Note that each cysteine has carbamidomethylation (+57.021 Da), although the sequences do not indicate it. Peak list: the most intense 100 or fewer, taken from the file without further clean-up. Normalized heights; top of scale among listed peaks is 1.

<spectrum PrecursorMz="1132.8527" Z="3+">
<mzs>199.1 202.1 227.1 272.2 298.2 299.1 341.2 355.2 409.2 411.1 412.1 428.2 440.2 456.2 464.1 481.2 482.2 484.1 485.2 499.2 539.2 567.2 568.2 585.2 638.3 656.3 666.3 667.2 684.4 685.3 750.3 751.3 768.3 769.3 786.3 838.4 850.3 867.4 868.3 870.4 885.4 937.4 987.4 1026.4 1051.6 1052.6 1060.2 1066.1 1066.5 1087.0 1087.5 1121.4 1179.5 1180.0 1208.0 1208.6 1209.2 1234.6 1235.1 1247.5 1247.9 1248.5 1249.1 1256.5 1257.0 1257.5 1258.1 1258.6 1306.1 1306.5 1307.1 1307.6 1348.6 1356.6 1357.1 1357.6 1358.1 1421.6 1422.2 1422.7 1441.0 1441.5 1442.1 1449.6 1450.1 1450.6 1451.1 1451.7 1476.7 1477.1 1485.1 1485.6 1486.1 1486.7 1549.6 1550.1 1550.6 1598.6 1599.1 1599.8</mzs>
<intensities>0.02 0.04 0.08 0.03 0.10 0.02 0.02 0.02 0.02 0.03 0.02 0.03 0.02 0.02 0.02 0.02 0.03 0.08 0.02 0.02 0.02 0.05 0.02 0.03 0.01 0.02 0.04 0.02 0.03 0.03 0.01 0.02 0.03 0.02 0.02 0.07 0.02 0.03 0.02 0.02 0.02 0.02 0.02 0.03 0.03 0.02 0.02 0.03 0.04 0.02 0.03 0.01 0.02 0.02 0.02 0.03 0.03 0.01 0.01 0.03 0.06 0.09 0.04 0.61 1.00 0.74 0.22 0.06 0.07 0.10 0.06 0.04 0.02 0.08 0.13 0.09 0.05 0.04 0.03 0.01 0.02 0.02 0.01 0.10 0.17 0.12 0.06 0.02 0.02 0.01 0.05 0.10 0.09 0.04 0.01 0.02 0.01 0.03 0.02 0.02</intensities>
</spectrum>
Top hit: SNPEAGETVPGGQAQTGASTESGRQEWSSTHPR (0.99)
Modifications: none | Molecular formula: C138H214N46O55 | Calculated monoisotopic mass: 3395.5363 Da | Mass error: +0.0 ppm | Share of listed intensity explained: 33% | Backbone bonds with an ion: 12 of 32 | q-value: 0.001 | Neutral mass: 3395.536 Da | Cleavage: one end was not made by the enzyme
Peaks accounted for:
  202.1 b2
  272.2 y2
  411.1 b4-NH3
  428.2 b4
  482.2 b5-NH3
  499.2 b5
  539.2 b6-NH3
  666.3 y6-H2O
  667.2 y6-H2O iso1
  684.4 y6
  685.3 b7
  768.3 b8-H2O
  786.3 b8
  867.4 b9-H2O
  868.3 b9-H2O iso1
  1051.6 y19(2+)
  1087.0 y20(2+)
  1179.5 y22(2+)
  1208.0 y23(2+)
  1257.0 y24(2+)
  1306.5 y25(2+)
  1356.6 y26(2+)
  1450.1 y28(2+)
  1485.1 y29(2+)
  1486.1 b30-NH3(2+) or b30-H2O(2+)

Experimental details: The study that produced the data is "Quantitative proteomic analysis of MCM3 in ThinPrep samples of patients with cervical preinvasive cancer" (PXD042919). Species: Homo sapiens. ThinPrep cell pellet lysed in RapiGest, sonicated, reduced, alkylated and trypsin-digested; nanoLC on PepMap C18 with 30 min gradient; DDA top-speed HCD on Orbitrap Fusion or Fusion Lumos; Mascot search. The sample: material: cervical cytology cells (ThinPrep liquid-based sample); method: Orbitrap Fusion Lumos, DDA. The protease here was trypsin. Fragments were measured at unit resolution, so match them within 0.5 m/z.